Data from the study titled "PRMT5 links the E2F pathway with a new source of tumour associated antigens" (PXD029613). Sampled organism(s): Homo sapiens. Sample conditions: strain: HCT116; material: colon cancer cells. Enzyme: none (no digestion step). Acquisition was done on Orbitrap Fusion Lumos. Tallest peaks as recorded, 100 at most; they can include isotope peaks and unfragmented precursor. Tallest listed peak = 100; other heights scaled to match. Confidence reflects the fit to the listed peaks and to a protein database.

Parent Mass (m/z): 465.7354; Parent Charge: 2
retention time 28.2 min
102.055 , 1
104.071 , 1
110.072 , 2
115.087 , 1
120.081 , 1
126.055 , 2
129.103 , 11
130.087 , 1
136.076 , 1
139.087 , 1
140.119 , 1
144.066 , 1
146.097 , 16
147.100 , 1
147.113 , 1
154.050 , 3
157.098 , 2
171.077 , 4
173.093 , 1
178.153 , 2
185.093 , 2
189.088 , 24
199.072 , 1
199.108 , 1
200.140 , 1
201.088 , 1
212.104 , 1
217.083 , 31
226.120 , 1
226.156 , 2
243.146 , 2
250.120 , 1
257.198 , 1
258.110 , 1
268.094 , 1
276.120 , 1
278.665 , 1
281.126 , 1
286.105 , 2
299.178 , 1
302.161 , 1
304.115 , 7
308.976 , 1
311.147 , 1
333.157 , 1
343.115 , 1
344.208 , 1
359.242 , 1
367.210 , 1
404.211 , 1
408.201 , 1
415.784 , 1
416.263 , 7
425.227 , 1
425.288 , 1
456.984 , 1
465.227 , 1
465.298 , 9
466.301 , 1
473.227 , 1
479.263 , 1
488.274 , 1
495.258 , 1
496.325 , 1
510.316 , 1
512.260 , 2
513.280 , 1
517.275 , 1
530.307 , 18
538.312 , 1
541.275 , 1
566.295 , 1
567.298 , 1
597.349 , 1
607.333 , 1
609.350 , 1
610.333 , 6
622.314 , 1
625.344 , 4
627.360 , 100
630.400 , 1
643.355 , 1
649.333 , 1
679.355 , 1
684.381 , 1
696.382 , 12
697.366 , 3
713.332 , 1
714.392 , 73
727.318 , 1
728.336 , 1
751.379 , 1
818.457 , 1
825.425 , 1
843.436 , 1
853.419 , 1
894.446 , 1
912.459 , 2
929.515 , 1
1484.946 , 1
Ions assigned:
- 359.24: y3
- 416.26: y4
- 530.31: y5
- 627.36: y6
- 714.39: y7
- 843.44: y8
- 217.08: b2
- 304.12: b3
- 728.34: b7
- 513.28: y5-NH3
- 610.33: y6-NH3
- 696.38: y7-H2O
- 697.37: y7-NH3
- 825.43: y8-H2O
- 199.07: b2-H2O
- 286.11: b3-H2O
- 189.09: a2
- 276.12: a3
- 157.10: int(SP-CO)
- 185.09: int(SP)
- 212.10: int(PN)
- 425.23: int(PNGR)
- 538.31: int(PNGRI)
- 102.06: imm(E)
Putative IDs:
  SESPNGRIA | near certain, 99%
PTMs: none | Molecular formula: C37H63N13O15 | Theoretical neutral mass: 929.4567 Da | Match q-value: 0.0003 | Organism: Homo sapiens | Stretches of unproven order: I8-A9